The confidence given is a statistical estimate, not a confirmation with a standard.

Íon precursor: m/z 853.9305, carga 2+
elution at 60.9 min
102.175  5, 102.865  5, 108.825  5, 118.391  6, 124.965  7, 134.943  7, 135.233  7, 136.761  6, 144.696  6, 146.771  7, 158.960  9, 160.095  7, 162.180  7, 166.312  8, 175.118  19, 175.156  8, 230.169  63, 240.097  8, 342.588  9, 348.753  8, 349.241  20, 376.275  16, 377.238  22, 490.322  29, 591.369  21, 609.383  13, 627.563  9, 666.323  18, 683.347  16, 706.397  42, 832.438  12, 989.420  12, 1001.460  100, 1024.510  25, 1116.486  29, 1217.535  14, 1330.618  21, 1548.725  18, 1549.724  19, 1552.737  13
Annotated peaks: 1001.46 (y10), 230.17 (whole tag), 706.40 (b4), 490.32 (b2), 1116.49 (y11), 1024.51 (b8), 377.24 (b1), 591.37 (b3), 1330.62 (y13), 349.24 (a1), 175.12 (y1), 666.32 (y6-NH3), 683.35 (y6), 1217.54 (y12), 832.44 (b6-H2O)
Best candidate: [+229.1629]-FLTN[+0.9840]GSSSPPGQER (90%)
Calculated monoisotopic mass: 1705.8474 Da
Source protein: Myosin heavy chain 14 (MYH14, A0ABI8A7B1)
Position in protein: 337-350
Taxon: Felis catus
Stretches of unproven order: G5-S8, P9-E13

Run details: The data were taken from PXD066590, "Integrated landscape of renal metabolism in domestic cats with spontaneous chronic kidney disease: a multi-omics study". The specimen is from Felis catus. Sample conditions: material: kidney cortex. The proteins were cleaved with trypsin. The experiment used Orbitrap Fusion Lumos as its mass spectrometer.